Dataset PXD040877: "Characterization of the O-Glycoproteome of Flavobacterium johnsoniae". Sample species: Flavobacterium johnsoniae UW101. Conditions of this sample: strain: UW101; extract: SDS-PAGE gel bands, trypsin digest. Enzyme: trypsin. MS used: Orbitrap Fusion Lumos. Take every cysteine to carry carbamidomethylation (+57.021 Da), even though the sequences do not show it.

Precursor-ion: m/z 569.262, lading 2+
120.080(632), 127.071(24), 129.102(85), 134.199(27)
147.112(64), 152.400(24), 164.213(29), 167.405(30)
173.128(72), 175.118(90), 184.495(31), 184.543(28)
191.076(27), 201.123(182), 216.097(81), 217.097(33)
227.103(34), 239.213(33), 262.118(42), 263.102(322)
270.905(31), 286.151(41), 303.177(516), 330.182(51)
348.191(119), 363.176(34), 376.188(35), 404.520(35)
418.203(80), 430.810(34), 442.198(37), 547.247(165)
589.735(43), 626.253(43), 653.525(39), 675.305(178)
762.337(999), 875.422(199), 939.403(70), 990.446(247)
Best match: FN[Deamidated]LSQEDQR
Estimated confidence: 0.99
PTMs: deamidation on N2; Molecular formula: C47H72N14O19; Matched intensity: 81%; Backbone bonds with an ion: 8 of 8; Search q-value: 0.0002; Source protein: Uncharacterized protein (Fjoh_2067, A5FI73); Measured neutral mass: 1136.509 Da; Order taken from the database: none
Assignments: 120.08 -> F immonium, 173.13 -> internal LS-CO, 175.12 -> y1, 201.12 -> internal LS, 216.10 -> internal SQ, 263.10 -> b2, 286.15 -> y2-NH3, 303.18 -> y2, 348.19 -> a3, 376.19 -> b3, 418.20 -> y3, 547.25 -> y4, 675.31 -> y5, 762.34 -> y6, 875.42 -> y7, 990.45 -> y8